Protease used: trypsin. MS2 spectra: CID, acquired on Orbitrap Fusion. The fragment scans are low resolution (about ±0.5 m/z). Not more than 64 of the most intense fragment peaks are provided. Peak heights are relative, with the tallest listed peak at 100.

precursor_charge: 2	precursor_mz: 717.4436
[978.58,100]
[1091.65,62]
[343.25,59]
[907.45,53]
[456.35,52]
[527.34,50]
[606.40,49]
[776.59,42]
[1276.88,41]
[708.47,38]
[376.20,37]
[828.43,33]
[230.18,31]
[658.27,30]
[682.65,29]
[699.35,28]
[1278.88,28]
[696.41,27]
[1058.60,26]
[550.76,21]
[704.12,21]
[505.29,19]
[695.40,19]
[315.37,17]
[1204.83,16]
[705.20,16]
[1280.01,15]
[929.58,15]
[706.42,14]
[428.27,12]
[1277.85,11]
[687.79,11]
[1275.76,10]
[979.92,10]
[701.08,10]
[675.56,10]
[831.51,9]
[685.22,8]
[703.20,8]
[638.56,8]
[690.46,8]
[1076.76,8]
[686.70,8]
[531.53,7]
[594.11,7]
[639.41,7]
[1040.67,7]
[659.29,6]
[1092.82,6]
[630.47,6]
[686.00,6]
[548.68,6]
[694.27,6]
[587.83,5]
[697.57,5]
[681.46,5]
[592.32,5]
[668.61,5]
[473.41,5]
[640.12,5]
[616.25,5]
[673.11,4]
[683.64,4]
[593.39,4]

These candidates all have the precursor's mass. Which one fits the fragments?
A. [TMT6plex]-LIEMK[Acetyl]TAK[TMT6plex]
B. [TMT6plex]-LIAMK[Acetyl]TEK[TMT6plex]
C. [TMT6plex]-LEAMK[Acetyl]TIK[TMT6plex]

Which one? B, [TMT6plex]-LIAMK[Acetyl]TEK[TMT6plex]. Counting the matched b and y ions gives 7 for A, 14 for B and 5 for C.

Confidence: very strong
Fragment ions: y1+ (376.20), y2+ (505.29), y3+ (606.40), y4+ (776.59), y5+ (907.45), y6+ (978.58), y7+ (1091.65), b1+ (343.25), b2+ (456.35), b3+ (527.34), b4+ (658.27), b5+ (828.43), b6+ (929.58), b7+ (1058.60), b7-H2O+ (1040.67), a1+ (315.37), a2+ (428.27), a4+ (630.47), p-H2O++ (708.47), b4+ M+1 (659.29), y7+ M+1 (1092.82)